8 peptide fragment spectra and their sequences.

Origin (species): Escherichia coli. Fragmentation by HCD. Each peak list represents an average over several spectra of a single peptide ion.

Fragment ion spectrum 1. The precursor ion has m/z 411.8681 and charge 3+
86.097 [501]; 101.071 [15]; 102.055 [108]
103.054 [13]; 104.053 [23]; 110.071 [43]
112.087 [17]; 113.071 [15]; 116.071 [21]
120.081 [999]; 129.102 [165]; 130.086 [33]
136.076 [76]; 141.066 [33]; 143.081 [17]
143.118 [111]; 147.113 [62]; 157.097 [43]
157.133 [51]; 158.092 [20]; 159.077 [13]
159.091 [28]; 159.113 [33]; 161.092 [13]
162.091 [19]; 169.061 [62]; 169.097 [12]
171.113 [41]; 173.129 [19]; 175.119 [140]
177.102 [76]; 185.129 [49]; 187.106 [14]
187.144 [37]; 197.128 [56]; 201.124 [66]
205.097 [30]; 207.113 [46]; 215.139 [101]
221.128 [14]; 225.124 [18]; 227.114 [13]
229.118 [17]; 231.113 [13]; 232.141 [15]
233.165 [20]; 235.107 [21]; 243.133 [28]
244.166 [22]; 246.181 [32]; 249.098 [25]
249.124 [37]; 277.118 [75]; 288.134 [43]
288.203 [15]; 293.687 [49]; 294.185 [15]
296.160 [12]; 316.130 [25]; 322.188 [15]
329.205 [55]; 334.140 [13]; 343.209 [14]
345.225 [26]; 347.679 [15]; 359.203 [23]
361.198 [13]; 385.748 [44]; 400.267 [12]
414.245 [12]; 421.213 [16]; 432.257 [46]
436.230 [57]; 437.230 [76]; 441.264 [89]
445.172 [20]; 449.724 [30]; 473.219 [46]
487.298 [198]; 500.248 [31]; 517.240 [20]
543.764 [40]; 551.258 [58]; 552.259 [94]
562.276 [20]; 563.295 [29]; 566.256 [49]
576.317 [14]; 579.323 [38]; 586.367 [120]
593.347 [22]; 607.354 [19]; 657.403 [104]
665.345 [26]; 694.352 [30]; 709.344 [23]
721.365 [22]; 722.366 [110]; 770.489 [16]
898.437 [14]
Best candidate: FSTGFKEFDR
Conf.: very strong, 99%
Calculated monoisotopic mass: 1232.5826 Da | Organism: Escherichia coli | Stretches of unproven order: E7-D9
Peaks accounted for: 102.055 imm E, 112.087 imm R-NH3, 120.081 imm F, 158.092 y1-NH3, 175.119 y1, 207.113 a2, 235.107 b2, 347.679 y5++, 421.213 y6++, 449.724 y7++, 500.248 y8++, 543.764 y9++, 566.256 y4, 694.352 y5, 898.437 y7

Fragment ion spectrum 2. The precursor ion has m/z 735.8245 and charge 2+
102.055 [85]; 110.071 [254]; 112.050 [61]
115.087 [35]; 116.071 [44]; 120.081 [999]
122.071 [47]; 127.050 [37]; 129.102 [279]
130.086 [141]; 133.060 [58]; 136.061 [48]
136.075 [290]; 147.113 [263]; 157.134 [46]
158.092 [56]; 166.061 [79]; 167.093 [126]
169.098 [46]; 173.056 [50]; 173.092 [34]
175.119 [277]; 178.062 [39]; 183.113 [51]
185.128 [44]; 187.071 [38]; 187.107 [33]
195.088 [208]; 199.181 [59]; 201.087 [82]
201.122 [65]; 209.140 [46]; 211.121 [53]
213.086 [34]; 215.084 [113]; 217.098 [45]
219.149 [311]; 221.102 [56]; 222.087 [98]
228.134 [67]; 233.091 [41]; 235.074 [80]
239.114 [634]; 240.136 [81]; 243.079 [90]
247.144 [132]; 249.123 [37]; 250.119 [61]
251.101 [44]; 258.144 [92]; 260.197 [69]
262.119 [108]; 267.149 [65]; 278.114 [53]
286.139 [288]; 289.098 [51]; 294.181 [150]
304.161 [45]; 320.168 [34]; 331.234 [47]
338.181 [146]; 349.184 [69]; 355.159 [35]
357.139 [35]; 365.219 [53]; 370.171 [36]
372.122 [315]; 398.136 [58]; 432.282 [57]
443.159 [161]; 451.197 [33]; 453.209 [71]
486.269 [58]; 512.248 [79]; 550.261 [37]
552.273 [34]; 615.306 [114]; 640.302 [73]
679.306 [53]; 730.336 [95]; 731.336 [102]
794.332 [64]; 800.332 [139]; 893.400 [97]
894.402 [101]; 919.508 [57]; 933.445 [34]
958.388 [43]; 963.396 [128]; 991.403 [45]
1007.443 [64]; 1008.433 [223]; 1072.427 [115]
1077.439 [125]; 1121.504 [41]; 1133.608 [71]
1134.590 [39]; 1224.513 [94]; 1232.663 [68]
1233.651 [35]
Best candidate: GDLLN[Deamidated]YDEVM[Oxidation]ER
Conf.: strong, 90%
Calculated monoisotopic mass: 1469.6344 Da | Stretches of unproven order: G1-D2, N5-Y6
Peaks accounted for: 102.055 imm E, 136.075 imm Y, 158.092 y1-NH3, 173.056 b2, 175.119 y1, 258.144 a3, 286.139 b3, 304.161 y2, 451.197 y3, 486.269 y4-CH4SO, 550.261 y4, 615.306 y5-CH4SO, 679.306 y5, 730.336 y6-CH4SO, 794.332 y6, 893.400 y7-CH4SO, 894.402 y7-CH4SO isotope, 1008.433 y8-CH4SO, 1072.427 y8, 1121.504 y9-CH4SO

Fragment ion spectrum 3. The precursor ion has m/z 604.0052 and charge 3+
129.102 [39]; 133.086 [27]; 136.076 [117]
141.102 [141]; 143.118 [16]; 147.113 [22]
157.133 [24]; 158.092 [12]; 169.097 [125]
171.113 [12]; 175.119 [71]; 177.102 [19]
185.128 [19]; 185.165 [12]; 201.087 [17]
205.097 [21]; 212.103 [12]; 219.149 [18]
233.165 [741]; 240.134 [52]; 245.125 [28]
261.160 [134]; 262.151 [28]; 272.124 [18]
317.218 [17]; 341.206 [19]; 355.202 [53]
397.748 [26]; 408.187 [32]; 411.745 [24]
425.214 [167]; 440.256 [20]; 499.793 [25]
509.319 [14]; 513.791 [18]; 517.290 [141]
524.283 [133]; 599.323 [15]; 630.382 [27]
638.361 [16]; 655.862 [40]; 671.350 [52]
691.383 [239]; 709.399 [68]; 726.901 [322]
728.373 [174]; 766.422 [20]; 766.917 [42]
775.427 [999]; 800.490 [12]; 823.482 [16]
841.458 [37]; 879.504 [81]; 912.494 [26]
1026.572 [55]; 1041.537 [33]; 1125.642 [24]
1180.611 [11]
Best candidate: FIPAALREALGFVYSR
Conf.: very strong, 99%
Calculated monoisotopic mass: 1808.9937 Da | Organism: Escherichia coli | Stretches of unproven order: F1-I2
Peaks accounted for: 136.076 imm Y, 141.102 PA-CO internal, 143.118 LG-CO internal, 157.133 AL-CO internal, 158.092 y1-NH3, 169.097 PA internal, 171.113 LG internal, 175.119 y1, 177.102 GF-CO internal, 185.128 AL internal, 201.087 EA internal, 205.097 GF internal, 233.165 a2, 240.134 PAA internal, 245.125 y2-NH3, 261.160 b2, 262.151 y2, 408.187 y3-NH3, 425.214 y3, 509.319 PAALR internal, 517.290 y14+++, 524.283 y4, 599.323 y10++, 638.361 PAALRE internal, 655.862 y11++, 671.350 y5, 691.383 y12++, 726.901 y13++, 728.373 y6, 766.422 b14-NH3++, 766.917 y14-NH3++, 775.427 y14++, 841.458 y7, 912.494 y8, 1041.537 y9, 1180.611 y10-NH3

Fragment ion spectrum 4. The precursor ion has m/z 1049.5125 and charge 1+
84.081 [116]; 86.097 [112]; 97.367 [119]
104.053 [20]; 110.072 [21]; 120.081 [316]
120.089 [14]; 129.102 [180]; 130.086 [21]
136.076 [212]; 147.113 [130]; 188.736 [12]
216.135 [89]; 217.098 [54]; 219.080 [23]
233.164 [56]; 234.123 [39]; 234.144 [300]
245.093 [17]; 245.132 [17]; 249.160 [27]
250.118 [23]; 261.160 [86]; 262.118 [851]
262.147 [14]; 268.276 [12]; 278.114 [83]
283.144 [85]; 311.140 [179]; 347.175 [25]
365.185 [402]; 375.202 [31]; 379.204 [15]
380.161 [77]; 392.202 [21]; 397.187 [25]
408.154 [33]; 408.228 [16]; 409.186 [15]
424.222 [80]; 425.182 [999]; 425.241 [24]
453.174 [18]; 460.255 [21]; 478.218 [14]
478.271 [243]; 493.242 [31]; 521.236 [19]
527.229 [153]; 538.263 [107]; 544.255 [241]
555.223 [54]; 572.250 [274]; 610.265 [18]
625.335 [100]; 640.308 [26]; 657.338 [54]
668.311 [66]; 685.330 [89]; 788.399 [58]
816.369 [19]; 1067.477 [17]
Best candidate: FNYFIMSK
Conf.: very strong, 99%
Calculated monoisotopic mass: 1048.5052 Da | Organism: Escherichia coli | Stretches of unproven order: F1-N2
Peaks accounted for: 84.081 imm K-NH3, 86.097 imm L/I, 104.053 imm M, 120.081 imm F, 129.102 y1-H2O, 136.076 imm Y, 147.113 y1, 216.135 y2-H2O, 219.080 MS internal, 233.164 FI-CO internal, 234.123 a2, 234.144 y2, 245.132 IM internal, 250.118 NY-CO internal, 261.160 FI internal, 262.118 b2, 278.114 NY internal, 283.144 YF-CO internal, 311.140 YF internal, 347.175 y3-H2O, 365.185 y3, 392.202 FIM internal, 397.187 a3, 424.222 YFI internal, 425.182 b3, 460.255 y4-H2O, 478.271 y4, 538.263 NYFI internal, 544.255 a4, 555.223 b4-NH3, 572.250 b4, 625.335 y5, 657.338 a5, 668.311 b5-NH3, 685.330 b5, 788.399 y6, 816.369 b6

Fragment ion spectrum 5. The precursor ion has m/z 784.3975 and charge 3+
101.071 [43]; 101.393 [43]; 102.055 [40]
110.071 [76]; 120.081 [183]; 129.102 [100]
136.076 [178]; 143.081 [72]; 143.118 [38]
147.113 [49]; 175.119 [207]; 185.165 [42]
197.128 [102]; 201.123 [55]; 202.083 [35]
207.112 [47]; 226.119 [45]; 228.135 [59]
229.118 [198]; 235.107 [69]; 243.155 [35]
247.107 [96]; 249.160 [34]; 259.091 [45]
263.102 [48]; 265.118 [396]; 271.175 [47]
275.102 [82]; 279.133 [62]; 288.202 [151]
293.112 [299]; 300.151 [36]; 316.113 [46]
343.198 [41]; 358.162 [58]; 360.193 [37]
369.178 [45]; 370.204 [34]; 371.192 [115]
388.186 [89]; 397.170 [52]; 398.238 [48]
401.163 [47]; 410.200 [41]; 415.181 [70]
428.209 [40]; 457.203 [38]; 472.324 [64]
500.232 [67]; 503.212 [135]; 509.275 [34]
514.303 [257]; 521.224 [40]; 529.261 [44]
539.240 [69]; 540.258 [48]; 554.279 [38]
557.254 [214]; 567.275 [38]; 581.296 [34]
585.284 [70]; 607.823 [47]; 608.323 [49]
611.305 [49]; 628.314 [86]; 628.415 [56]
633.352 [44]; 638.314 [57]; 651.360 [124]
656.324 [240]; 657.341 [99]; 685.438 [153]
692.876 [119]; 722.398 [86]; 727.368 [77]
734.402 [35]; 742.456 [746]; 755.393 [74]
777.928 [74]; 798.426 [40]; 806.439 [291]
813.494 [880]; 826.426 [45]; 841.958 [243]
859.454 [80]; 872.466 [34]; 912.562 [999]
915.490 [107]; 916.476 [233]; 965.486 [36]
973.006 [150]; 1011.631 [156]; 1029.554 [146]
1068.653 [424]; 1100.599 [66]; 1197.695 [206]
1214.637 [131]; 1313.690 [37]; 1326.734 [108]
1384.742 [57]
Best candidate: EYIDFAGGIAVN[Deamidated]ALGHAHPELR
Conf.: very strong, 99%
Calculated monoisotopic mass: 2350.1706 Da | Organism: Escherichia coli | Stretches of unproven order: E1-Y2, I3-D4, F5-V11, P19-E20
Peaks accounted for: 102.055 a1, 110.071 imm H, 120.081 imm F, 136.076 imm Y, 175.119 y1, 228.135 GGI internal, 265.118 a2, 271.175 y2-NH3, 275.102 b2-H2O, 288.202 y2, 293.112 b2, 300.151 N[Deamidated]AL internal, 388.186 b3-H2O, 503.212 b4-H2O, 514.303 y4, 521.224 b4, 608.323 y11++, 633.352 y5-H2O, 651.360 y5, 722.398 y6, 798.426 y16-NH3++, 859.454 y7, 916.476 y8, 1029.554 y9, 1100.599 y10

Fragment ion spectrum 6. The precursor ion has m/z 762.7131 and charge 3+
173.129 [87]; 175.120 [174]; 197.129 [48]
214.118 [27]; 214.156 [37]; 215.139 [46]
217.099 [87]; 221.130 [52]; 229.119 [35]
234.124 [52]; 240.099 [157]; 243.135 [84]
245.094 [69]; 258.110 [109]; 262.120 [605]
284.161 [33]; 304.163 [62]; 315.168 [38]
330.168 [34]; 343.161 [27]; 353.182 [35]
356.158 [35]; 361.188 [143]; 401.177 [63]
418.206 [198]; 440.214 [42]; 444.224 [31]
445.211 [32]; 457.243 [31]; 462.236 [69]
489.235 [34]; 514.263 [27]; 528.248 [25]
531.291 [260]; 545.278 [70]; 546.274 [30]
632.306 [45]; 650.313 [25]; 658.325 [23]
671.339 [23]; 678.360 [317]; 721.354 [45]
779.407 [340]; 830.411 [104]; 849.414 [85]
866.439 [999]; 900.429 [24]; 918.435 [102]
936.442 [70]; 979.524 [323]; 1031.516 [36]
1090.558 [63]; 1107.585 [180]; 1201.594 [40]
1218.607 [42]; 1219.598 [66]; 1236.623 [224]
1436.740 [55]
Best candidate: FNVTTSAQ[Deamidated]SIEQLSTFLNER
Conf.: strong, 90%
Alternatives: FNVTTSAQSIEQ[Deamidated]LSTFLNER [very weak, 5%]
Calculated monoisotopic mass: 2285.1176 Da | Organism: Escherichia coli | Stretches of unproven order: F1-N2, T5-S6, S9-I10
Peaks accounted for, assuming the first: 175.120 y1, 214.118 NV internal, 215.139 IE-CO internal, 234.124 a2, 240.099 EQ-H2O internal, 243.135 IE internal, 245.094 b2-NH3, 258.110 EQ internal, 262.120 b2, 304.163 y2, 315.168 NVT internal, 330.168 Q[Deamidated]SI internal, 361.188 b3, 401.177 y3-NH3, 418.206 y3, 444.224 b4-H2O, 445.211 b4-NH3, 462.236 b4, 514.263 y4-NH3, 531.291 y4, 545.278 b5-H2O, 546.274 b5-H2O isotope, 632.306 b6-H2O, 650.313 b6, 678.360 y5, 721.354 b7, 779.407 y6, 849.414 y7-NH3, 866.439 y7, 979.524 y8, 1090.558 y9-NH3, 1107.585 y9, 1218.607 y10-H2O, 1219.598 y10-NH3, 1236.623 y10, 1436.740 y12

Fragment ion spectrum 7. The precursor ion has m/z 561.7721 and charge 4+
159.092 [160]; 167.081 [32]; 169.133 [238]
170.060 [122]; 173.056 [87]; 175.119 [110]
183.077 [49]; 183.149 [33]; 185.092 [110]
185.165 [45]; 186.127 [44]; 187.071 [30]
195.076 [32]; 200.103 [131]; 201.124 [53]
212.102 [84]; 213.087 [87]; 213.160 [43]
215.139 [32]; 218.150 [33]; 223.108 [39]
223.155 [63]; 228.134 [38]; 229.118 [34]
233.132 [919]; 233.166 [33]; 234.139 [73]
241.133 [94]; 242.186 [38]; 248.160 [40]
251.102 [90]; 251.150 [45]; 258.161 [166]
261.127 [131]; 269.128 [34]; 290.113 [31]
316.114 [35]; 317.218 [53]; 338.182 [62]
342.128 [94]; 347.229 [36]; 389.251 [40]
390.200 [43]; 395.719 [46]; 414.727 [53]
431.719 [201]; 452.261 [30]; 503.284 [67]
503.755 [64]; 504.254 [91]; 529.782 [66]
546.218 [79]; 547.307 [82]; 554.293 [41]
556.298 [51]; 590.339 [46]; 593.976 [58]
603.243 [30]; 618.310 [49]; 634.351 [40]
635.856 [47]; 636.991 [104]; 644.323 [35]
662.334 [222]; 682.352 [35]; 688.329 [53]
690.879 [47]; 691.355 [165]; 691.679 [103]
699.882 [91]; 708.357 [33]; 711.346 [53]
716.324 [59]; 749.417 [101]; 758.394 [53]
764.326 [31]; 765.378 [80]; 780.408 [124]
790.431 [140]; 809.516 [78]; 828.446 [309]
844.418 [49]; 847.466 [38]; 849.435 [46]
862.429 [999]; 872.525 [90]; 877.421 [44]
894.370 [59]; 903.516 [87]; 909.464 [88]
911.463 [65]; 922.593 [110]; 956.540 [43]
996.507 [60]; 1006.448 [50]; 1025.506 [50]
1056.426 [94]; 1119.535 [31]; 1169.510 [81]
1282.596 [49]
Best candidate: GDYEDRVDDYIIKN[Deamidated]AELSK
Conf.: strong, 90%
Calculated monoisotopic mass: 2243.0594 Da | Organism: Escherichia coli | Stretches of unproven order: G1-D2, D5-D9, Y10-I11, A15-E16, L17-K19
Peaks accounted for: 173.056 b2, 347.229 y3, 395.719 y7++, 452.261 y8++, 547.307 y5, 590.339 y10++, 593.976 y15+++, 636.991 y16+++, 644.323 y6-H2O, 662.334 y6, 790.431 y7, 903.516 y8

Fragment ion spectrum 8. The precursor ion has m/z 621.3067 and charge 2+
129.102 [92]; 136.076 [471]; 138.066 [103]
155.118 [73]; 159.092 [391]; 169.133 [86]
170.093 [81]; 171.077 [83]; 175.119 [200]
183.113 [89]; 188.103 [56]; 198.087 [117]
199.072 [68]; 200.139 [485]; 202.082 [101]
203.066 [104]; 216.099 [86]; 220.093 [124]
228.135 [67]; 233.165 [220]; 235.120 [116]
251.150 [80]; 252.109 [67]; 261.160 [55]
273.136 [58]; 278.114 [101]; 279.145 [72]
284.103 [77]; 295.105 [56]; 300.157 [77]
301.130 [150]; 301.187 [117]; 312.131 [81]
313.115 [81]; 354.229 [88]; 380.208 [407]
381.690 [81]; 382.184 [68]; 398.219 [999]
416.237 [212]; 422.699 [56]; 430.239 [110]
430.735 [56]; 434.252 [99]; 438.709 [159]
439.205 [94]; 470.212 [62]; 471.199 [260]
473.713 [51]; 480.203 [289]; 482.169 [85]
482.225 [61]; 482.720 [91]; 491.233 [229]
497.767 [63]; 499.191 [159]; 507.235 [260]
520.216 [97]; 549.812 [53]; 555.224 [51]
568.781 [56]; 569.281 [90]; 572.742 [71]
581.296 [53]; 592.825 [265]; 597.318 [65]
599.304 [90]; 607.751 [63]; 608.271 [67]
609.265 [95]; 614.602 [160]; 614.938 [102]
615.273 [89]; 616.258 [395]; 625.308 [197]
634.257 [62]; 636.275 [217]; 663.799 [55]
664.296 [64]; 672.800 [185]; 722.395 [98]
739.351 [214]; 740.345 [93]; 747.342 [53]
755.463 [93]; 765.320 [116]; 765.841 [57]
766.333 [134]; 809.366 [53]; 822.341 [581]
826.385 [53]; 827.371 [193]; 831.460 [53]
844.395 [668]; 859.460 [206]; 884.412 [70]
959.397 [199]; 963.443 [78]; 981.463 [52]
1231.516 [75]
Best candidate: FLHPLNHYNS
Conf.: very strong, 99%
Calculated monoisotopic mass: 1240.5989 Da | Organism: Escherichia coli | Stretches of unproven order: F1-L2
Peaks accounted for: 136.076 imm Y, 202.082 y2-H2O, 203.066 y2-NH3, 220.093 y2, 233.165 a2, 261.160 b2, 380.208 b3-H2O, 398.219 b3, 422.699 y7++, 430.239 b7++, 430.735 b7++ isotope, 482.225 y8-H2O++, 482.720 y8-NH3++, 491.233 y8++, 520.216 y4, 568.781 b9++, 625.308 PLNHY internal, 634.257 y5, 722.395 b6, 739.351 PLNHYN internal, 740.345 PLNHYN internal isotope, 747.342 y6, 826.385 y7-H2O, 827.371 y7-NH3, 831.460 a7, 844.395 y7, 859.460 b7, 963.443 y8-H2O, 981.463 y8